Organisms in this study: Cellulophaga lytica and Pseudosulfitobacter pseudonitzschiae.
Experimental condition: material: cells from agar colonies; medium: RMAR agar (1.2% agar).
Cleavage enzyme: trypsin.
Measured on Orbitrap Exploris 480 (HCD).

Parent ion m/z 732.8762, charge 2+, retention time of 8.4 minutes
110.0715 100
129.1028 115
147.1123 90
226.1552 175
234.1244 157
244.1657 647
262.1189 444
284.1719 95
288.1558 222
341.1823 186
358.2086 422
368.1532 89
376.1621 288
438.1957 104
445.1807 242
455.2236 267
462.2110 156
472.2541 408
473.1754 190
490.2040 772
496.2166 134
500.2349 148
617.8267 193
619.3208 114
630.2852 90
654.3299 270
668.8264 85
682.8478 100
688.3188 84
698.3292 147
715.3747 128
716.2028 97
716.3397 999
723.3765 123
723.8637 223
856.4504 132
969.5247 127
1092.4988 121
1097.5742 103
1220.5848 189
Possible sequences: {"TEHQISDEIKHK": 0.90}
Precursor error: +0.7 ppm; Matched intensity: 16%; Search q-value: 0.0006; Observed mass: 1463.738 Da
Assignments: 147.1123 [y1] | 284.1719 [y2] | 856.4504 [y7] | 969.5247 [y8] | 1097.5742 [y9] | 617.8267 [y10²⁺] | 368.1532 [b3] | 496.2166 [b4] | 129.1028 [y1-H2O] | 723.8637 [precursor-H2O²⁺] | 110.0715 [Imm-H]